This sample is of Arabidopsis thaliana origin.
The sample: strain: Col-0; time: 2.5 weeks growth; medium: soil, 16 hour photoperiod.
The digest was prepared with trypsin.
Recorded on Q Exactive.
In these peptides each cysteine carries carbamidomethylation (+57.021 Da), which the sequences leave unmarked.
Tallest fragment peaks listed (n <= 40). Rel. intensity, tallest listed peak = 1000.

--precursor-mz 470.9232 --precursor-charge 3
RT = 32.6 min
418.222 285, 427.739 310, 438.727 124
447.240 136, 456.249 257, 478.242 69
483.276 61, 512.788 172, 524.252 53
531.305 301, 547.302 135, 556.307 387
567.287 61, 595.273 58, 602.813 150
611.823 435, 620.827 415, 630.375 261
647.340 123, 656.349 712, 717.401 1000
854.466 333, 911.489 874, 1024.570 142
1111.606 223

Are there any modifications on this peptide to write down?
None to report.

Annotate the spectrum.
y3 +GWR (418.222) | y4 +L (531.305) | y5 +V (630.375) | y6 +S (717.401) | y7 +H (854.466) | y7++ (427.739) | y8 +G (911.489) | y8++ (456.249) | y9 +L (1024.570) | y9++ (512.788) | y10 +S (1111.606) | y10++ (556.307) | y11++ +E (620.827) | y12++ +A (656.349) | y8-H2O++ (447.240) | y10-H2O++ (547.302) | y11-H2O++ (611.823) | y12-H2O++ (647.340)

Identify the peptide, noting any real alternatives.
VAESLGHSVLGWR (confidence 99%)